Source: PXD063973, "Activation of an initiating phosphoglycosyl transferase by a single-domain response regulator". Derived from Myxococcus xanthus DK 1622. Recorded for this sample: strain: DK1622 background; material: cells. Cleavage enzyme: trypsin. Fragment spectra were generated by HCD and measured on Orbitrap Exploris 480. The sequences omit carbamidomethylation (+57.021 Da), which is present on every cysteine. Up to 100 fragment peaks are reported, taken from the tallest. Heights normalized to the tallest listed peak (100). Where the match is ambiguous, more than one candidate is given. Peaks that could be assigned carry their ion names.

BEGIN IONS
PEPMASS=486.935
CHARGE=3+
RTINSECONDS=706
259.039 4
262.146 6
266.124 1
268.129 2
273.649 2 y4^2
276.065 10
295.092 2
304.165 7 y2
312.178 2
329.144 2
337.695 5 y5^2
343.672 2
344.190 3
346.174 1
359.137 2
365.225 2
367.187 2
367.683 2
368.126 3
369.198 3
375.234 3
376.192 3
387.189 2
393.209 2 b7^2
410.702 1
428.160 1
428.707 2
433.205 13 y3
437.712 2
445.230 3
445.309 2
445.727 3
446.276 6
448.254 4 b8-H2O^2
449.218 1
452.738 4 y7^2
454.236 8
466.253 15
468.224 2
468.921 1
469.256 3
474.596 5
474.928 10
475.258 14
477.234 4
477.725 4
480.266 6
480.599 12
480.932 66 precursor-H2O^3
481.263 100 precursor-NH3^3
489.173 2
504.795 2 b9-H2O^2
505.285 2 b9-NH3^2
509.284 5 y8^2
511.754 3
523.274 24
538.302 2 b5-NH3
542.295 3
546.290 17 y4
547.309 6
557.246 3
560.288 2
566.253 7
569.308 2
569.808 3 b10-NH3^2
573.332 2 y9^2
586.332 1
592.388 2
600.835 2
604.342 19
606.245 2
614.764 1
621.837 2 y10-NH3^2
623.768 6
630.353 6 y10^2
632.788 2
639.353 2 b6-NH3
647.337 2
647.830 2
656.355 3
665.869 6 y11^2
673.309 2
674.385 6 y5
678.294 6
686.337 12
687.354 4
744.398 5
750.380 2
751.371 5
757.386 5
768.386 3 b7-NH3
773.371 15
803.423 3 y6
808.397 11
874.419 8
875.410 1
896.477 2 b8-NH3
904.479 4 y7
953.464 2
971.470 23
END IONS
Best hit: QANKLTEKIEER
Estimated confidence: near certain, 99%
Chemical formula: C61H107N19O22
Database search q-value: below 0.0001
Species: Myxococcus xanthus
Observed mass: 1457.783 Da
Stretches of unproven order: E11-R12
Likely co-fragmented peptide: NVDCPTSYGPGHR/3 at m/z 487.22, with y2 (312.178), b3 (329.144), y3 (369.198), y4 (466.253), y5 (523.274), y6 (686.337), y7 (773.371), y8 (874.419), y9 (971.470)